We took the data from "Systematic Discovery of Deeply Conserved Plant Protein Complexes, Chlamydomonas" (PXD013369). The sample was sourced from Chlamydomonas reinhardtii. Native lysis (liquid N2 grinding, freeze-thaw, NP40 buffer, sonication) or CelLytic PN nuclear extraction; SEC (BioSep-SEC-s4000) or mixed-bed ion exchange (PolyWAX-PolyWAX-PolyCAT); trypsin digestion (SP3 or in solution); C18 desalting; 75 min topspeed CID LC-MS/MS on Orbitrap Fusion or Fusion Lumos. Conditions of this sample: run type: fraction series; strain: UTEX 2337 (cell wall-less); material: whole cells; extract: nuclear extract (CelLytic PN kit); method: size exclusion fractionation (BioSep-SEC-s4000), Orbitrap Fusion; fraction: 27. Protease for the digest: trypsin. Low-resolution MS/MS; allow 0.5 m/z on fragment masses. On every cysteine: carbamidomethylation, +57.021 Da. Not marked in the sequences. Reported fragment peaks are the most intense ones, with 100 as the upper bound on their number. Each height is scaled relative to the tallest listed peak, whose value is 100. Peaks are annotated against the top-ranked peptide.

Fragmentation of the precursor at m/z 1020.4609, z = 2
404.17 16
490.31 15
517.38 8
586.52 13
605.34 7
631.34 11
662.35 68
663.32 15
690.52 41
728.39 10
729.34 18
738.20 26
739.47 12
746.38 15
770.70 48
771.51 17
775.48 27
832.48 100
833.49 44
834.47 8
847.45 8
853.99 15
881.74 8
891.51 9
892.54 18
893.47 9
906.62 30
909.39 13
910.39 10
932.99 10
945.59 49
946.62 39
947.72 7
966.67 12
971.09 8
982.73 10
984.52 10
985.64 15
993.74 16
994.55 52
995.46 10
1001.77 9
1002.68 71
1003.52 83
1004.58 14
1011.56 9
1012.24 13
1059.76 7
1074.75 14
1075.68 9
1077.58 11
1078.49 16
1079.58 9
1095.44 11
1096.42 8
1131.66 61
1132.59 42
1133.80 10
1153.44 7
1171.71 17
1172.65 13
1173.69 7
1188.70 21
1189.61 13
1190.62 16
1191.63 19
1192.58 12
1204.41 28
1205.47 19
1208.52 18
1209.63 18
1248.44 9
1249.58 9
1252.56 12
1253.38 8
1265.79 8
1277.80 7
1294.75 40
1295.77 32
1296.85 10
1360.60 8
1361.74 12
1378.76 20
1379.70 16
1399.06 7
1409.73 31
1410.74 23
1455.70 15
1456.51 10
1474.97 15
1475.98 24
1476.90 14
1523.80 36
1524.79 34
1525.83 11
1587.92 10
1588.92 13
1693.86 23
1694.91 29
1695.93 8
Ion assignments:
404.17: b3+
490.31: y4+
517.38: b4+
605.34: y5+
631.34: b5+
662.35: y6+
663.32: y6+ iso1
728.39: b6-H2O+
729.34: b6-NH3+
746.38: b6+
775.48: y7+
832.48: y8+
833.49: y8+ iso1
847.45: y16++
891.51: b7-H2O+
909.39: b7+
945.59: y9+
1011.56: prec-H2O++
1074.75: y10+
1075.68: y10+ iso1
1077.58: b9-H2O+
1078.49: b9-NH3+
1079.58: b9-NH3+ iso1
1095.44: b9+
1096.42: b9+ iso1
1131.66: y11+
1132.59: y11+ iso1
1190.62: b10-H2O+
1191.63: b10-NH3+
1192.58: b10-NH3+ iso1
1208.52: b10+
1277.80: y12-NH3+
1294.75: y12+
1295.77: y12+ iso1
1360.60: b12-H2O+
1361.74: b12-NH3+
1378.76: b12+
1379.70: b12+ iso1
1409.73: y13+
1410.74: y13+ iso1
1523.80: y14+
1524.79: y14+ iso1
1693.86: y16+
1694.91: y16+ iso1
ID: CWGLNDYGELGLGDEVSR
Chance of being right: 99%
PTMs: only the fixed ones | Monoisotopic mass: 2038.9055 Da | Mass error: +0.9 ppm | Bond coverage: 13 of 17 | Protein: Regulator of chromosome condensation (CHLRE_08g370900v5, A0A2K3DH76) | Species: Chlamydomonas reinhardtii | Measured neutral mass: 2038.907 Da | Order not fixed by the main ion series: C1-W2, E15-R18